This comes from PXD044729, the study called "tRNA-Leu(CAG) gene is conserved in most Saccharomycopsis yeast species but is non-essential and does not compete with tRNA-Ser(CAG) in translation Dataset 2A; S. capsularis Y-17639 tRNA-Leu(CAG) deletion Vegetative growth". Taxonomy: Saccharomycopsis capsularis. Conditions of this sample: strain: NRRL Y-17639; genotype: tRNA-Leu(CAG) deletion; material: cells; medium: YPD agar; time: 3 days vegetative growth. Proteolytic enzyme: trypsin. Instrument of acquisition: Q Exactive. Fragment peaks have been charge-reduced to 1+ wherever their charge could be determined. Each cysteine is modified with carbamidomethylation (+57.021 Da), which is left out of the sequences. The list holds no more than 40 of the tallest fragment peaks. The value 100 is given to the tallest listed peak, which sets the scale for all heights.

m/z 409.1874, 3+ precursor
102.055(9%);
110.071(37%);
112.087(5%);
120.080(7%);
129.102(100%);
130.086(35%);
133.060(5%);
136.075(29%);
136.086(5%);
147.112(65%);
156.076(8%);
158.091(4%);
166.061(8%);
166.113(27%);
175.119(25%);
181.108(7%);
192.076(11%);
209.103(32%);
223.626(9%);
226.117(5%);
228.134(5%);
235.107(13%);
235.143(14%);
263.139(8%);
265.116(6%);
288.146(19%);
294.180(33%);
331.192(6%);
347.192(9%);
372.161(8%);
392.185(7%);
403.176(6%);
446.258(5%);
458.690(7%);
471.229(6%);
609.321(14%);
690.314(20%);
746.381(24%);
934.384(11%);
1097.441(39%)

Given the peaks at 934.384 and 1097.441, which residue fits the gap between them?
A gap of 163.057 fits tyrosine (Y), residue mass 163.063.

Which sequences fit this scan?
KYEDDEDRR
P(correct): 0.99
Other contenders: nothing close

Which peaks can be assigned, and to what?
mz,ion
102.055,Imm-E
112.087,Imm-R-NH3
136.075,Imm-Y
158.091,y1-NH3
166.113,y2++
175.119,y1
223.626,y3++
288.146,y4++
403.176,y6++
458.690,y7-H2O++
690.314,y5
934.384,y7
1097.441,y8